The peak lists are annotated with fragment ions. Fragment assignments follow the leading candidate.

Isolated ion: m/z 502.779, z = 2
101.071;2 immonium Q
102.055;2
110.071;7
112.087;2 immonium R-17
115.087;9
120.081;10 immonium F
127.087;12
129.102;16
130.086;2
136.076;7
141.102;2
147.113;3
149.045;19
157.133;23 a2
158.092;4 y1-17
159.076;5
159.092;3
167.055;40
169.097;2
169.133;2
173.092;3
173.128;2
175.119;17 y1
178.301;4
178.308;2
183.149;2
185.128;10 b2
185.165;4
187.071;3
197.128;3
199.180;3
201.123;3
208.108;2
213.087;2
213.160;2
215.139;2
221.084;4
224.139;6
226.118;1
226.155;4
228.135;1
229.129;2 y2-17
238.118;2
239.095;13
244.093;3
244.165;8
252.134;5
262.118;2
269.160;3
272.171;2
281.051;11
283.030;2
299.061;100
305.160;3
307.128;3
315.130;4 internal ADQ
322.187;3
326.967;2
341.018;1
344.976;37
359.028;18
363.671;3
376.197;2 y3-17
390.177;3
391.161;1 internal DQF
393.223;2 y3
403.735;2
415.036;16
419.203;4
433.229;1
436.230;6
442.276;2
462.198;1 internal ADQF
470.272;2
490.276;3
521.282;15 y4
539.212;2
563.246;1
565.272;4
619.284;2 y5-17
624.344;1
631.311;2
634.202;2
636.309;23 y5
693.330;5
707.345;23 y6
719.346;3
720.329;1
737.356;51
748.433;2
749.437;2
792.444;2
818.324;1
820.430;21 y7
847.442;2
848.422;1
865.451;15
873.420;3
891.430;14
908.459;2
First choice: AIIADQFAR, 0.99
Mods: none
Chemical formula: C45H73N13O13
Monoisotopic mass: 1003.5451 Da
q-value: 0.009
Organism: Scylla paramamosain
Observed mass: 1003.543 Da
Stretches of unproven order: A1-I2, F7-A8

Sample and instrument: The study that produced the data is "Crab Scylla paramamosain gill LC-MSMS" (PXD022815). organism=Scylla paramamosain. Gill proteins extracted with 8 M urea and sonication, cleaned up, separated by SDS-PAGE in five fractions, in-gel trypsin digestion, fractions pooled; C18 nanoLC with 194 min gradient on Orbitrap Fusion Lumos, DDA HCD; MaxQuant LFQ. The protein sample was treated with trypsin for digestion. The instrument in this experiment was Orbitrap Fusion Lumos; ions were fragmented by HCD.